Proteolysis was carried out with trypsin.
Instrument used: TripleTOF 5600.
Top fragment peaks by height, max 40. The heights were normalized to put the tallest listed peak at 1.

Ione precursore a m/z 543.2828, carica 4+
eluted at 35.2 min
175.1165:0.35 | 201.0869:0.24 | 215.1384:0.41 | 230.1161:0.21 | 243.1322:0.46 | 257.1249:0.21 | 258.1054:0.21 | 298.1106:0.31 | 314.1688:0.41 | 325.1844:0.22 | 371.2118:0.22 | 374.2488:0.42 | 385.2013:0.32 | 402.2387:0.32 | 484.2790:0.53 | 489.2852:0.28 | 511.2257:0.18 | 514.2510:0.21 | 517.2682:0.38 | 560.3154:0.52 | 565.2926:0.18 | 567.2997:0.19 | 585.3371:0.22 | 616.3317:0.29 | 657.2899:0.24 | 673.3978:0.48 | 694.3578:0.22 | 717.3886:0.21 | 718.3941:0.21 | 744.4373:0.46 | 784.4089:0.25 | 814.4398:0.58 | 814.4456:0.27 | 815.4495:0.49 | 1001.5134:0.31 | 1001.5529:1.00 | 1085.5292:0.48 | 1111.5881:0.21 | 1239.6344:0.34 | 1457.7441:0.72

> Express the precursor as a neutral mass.
Take the m/z, subtract 1.00728, multiply what remains by 4, and you get 2169.102 Da.

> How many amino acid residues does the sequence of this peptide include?
Residues: 21.

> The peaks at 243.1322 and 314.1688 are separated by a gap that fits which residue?
The spacing comes out at 71.0366. That corresponds to alanine (A), residue mass 71.0371.

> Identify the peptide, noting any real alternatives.
#1 LEAAVTQAEQQGEAALADAKR | firm, 99%

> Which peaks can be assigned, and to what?
m/z 175.12: y1
m/z 201.09: internal-EA
m/z 215.14: a2
m/z 243.13: b2
m/z 257.12: internal-QQ
m/z 258.11: internal-EQ
m/z 314.17: b3
m/z 374.25: y3
m/z 385.20: b4
m/z 484.28: b5
m/z 489.29: y4
m/z 560.32: y5
m/z 565.29: y11++
m/z 673.40: y6
m/z 744.44: y7
m/z 784.41: b8
m/z 1001.55: y10
m/z 1111.59: y11-H2O
m/z 1239.63: y12-H2O
m/z 1457.74: y14

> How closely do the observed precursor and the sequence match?
The calculated m/z equals 543.2829; accordingly, the error equals -0.2 ppm.